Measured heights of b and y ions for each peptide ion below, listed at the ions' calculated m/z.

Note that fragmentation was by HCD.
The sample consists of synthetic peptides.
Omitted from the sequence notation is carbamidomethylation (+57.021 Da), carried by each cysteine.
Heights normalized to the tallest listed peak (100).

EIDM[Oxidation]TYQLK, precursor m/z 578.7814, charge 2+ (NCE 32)
147.113 57 y1, 243.134 19 b2
260.197 56 y2, 276.163 2 y4²⁺
358.161 3 b3, 388.255 27 y3
400.205 4 y6²⁺, 457.718 13 y7²⁺
514.260 3 y8²⁺, 551.319 63 y4
652.366 86 y5, 799.402 29 y6
914.429 100 y7, 1027.513 2 y8

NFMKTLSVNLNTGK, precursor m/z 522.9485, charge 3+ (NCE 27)
147.113 7 y1, 204.134 6 y2
262.119 17 b2, 305.182 9 y3
323.680 4 y6²⁺, 373.214 6 y7²⁺
393.159 6 b3, 411.713 2 b7²⁺
419.225 31 y4, 461.247 1 b8²⁺
523.796 2 y10²⁺, 532.309 36 y5
587.843 16 y11²⁺, 622.302 6 b5
646.352 100 y6, 653.363 47 y12²⁺
726.898 14 y13²⁺, 745.420 18 y7
822.418 19 b7, 832.452 27 y8
921.486 4 b8, 945.536 8 y9
1035.529 1 b9, 1046.584 15 y10

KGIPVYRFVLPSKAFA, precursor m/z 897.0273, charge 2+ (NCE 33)
186.124 15 b2, 237.123 10 y2
299.208 68 b3, 308.160 2 y3
436.255 15 y4, 495.329 3 b5
530.819 6 b9²⁺, 587.361 12 b10²⁺
620.340 37 y6, 635.887 7 b11²⁺
658.392 3 b6, 679.403 7 b12²⁺
733.424 7 y7, 743.451 53 b13²⁺
747.927 16 y13²⁺, 778.969 100 b14²⁺
814.493 6 b7, 832.980 4 y15²⁺
852.503 37 b15²⁺, 961.562 5 b8
1060.630 28 b9, 1135.662 4 y10
1173.714 91 b10, 1298.726 6 y11
1357.799 15 b12, 1397.794 3 y12
1485.894 9 b13, 1494.847 59 y13
1556.931 3 b14, 1664.952 5 y15

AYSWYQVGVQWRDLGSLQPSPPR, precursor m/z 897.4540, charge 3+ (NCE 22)
235.108 14 b2, 322.140 14 b3
369.224 5 y3, 508.219 8 b4
553.309 51 y5, 661.862 8 y12²⁺
671.282 8 b5, 681.368 14 y6
754.902 16 y13²⁺, 794.452 5 y7
799.341 8 b6, 818.931 24 y14²⁺
868.466 14 y15²⁺, 876.928 8 b14²⁺
881.484 5 y8, 896.976 100 y16²⁺
905.439 3 b15²⁺, 938.505 16 y9
946.510 41 y17²⁺, 948.955 5 b16²⁺
955.431 3 b8, 1005.497 5 b17²⁺
1010.540 51 y18²⁺, 1054.499 5 b9
1069.526 22 b18²⁺, 1092.071 57 y19²⁺
1182.558 3 b10, 1185.111 16 y20²⁺
1228.627 32 y21²⁺

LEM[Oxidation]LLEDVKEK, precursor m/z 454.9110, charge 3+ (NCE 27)
147.113 11 y1, 243.134 49 b2
252.163 50 y4²⁺, 276.155 13 y2
309.676 11 y5²⁺, 390.169 35 b3
404.250 24 y3, 430.740 21 y7²⁺
487.282 28 y8²⁺, 503.253 25 b4
503.319 18 y4, 560.800 100 y9²⁺
618.346 37 y5, 625.321 56 y10²⁺
745.380 2 b6, 747.388 54 y6
860.472 34 y7, 973.556 14 y8

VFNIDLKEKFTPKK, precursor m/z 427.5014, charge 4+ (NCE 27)
147.113 69 y1, 247.144 19 b2
275.208 6 y2, 361.187 6 b3
372.261 28 y3, 373.569 53 y9³⁺
439.261 9 y7²⁺, 449.606 6 y11³⁺
473.308 19 y4, 487.621 44 y12³⁺
503.308 28 y8²⁺, 520.964 12 b13³⁺
536.643 100 y13³⁺, 544.311 12 b9²⁺
559.850 31 y9²⁺, 617.364 97 y10²⁺
620.377 16 y5, 673.906 78 y11²⁺
730.927 47 y12²⁺, 748.472 6 y6
877.514 9 y7

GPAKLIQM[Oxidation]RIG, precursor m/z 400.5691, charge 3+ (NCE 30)
155.081 24 b2, 189.123 100 y2
226.119 7 b3, 234.152 3 b5²⁺
345.224 15 y3, 354.214 10 b4
467.298 24 b5, 487.794 20 y8²⁺
492.260 32 y4, 506.292 5 b9²⁺
523.313 69 y9²⁺, 571.839 8 y10²⁺
580.382 8 b6, 620.318 48 y5
733.403 30 y6, 846.487 28 y7

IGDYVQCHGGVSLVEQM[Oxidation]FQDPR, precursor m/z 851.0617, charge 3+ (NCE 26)
171.113 3 b2, 175.119 5 y1
272.172 100 y2, 286.140 6 b3
387.199 6 y3, 469.213 3 y7²⁺
515.257 6 y4, 593.769 6 b11²⁺
637.285 13 b12²⁺, 662.326 16 y5
676.330 4 b6, 693.827 8 b13²⁺
743.361 6 b14²⁺, 807.883 5 b15²⁺
809.361 15 y6, 871.912 4 b16²⁺
937.420 14 y7, 938.427 11 y16²⁺
945.430 10 b17²⁺, 1002.457 12 y17²⁺
1051.991 6 y18²⁺, 1066.462 34 y8
1140.507 7 b20²⁺, 1165.531 13 y9
1186.531 12 b11, 1191.036 4 y20²⁺
1219.547 10 y21²⁺, 1273.563 10 b12
1278.615 4 y10, 1365.647 4 y11
1386.647 8 b13, 1485.715 11 b14
1614.758 5 b15